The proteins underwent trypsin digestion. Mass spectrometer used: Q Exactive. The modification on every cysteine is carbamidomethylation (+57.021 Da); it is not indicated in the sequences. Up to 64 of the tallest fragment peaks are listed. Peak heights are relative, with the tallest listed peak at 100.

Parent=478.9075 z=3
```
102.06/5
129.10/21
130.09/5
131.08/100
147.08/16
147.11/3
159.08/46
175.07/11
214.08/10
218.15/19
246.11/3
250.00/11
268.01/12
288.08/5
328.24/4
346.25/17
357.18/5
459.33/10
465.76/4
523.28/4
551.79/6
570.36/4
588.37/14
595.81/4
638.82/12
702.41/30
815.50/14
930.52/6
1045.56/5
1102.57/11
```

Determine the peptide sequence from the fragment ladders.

A precursor at m/z 478.9075 with charge 3+ means a neutral mass of 1433.701 Da.

y-ion series, C-terminus onward, starting at 19.018 (water plus a proton):
y1 147.11: +128.09 = K
y2 218.15: +71.04 = A
y3 346.25: +128.10 = K
y4 459.33: +113.08 = L/I
y5 588.37: +129.04 = E
y6 702.41: +114.04 = N
y7 815.50: +113.09 = L/I
y8 930.52: +115.02 = D
y9 1045.56: +115.04 = D
y10 1102.57: +57.01 = G
Beyond the last y ion, up to the whole peptide (MH+): 332.14 = a stretch of undetermined residues

From the N-terminus, the b series, with one proton (1.007) as its origin:
b2 159.08: +158.07 = a gap that fits A + S, or G + T (order open)
b3 246.11: +87.03 = S

Given the precursor mass, the b ion at 246.11 and the y ion at 1102.57 break bonds that are 87.04 apart: S

Partial sequence: <gap 158.07>SSGDDLNELKAK. Any L could be I.

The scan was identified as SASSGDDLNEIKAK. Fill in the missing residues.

SA accounts for the 158.07 gap (calc. 158.069).
The peptide's calculated mass is 1433.700 Da.

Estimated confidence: confident
Peaks accounted for:
147.11  y1
218.15  y2
346.25  y3
459.33  y4
588.37  y5
702.41  y6
815.50  y7
930.52  y8
465.76  y8++
1045.56  y9
523.28  y9++
1102.57  y10
551.79  y10++
638.82  y12++
159.08  b2
246.11  b3
129.10  y1-H2O
130.09  y1-NH3
328.24  y3-H2O
570.36  y5-H2O
131.08  a2
147.08  int(SS-CO)
175.07  int(SS)
288.08  int(GDD)
357.18  int(LNE)
102.06  E immonium